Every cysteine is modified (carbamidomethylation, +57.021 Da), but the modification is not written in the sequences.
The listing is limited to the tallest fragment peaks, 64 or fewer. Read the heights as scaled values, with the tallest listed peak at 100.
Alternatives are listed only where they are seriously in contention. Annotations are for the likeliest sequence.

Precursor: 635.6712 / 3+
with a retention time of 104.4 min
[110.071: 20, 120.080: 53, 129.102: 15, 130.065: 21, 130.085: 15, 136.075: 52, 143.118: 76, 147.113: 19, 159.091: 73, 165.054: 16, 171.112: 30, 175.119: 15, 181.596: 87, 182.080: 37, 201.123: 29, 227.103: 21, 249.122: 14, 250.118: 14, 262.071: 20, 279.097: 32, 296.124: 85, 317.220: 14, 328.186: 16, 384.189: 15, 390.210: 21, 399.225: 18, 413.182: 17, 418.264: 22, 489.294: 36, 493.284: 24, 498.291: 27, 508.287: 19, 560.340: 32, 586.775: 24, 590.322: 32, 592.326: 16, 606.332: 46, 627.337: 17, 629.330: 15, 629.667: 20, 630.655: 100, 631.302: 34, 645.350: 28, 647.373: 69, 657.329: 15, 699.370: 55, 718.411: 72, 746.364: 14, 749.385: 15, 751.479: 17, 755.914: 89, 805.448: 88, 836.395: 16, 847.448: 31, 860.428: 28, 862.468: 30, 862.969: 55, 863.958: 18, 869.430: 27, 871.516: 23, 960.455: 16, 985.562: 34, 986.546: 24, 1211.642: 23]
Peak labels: y1 +Y (182.080), y2 +N (296.124), b2 +AV (171.112), b5 +VHT (508.287), b6 +H (645.350), b8 +LL (871.516), b9 +N (985.562), b9++ (493.284), b11 +PE (1211.642), b11++ (606.332), b12++ +W (699.370), b13++ +L (755.914), b14++ +V (805.448), b15++ +N (862.468), y2-NH3 (279.097), b6-H2O (627.337), a2 (143.118), precursor-H2O+++ (629.667), PE internal (227.103), PEW internal (413.182), imm. H (110.071), imm. Y (136.075), imm. W (159.091), b15++ 13C (862.969)
Peptide: AVVHTHLLNPEWLVNY (99%)
Modifications: none | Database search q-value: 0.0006 | From protein: Clathrin heavy chain 1 (CLTC, Q00610) | Species: Homo sapiens | Cleavage: one end was not made by the enzyme | Order not shown by the fragments: A1-V2, V3-T5, P10-E11

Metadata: Organism(s): Homo sapiens. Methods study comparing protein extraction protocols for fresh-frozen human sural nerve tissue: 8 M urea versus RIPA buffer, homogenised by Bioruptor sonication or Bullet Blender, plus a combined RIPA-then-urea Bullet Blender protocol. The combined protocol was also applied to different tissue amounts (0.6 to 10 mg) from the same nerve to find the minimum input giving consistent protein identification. Sample details: material: sural nerve tissue, fresh frozen; extract: RIPA buffer then 8 M urea, Bullet Blender; dose: 4700 µg tissue. Protease for the digest: trypsin. The measurements used Orbitrap Eclipse as the mass spectrometer and HCD for fragmentation.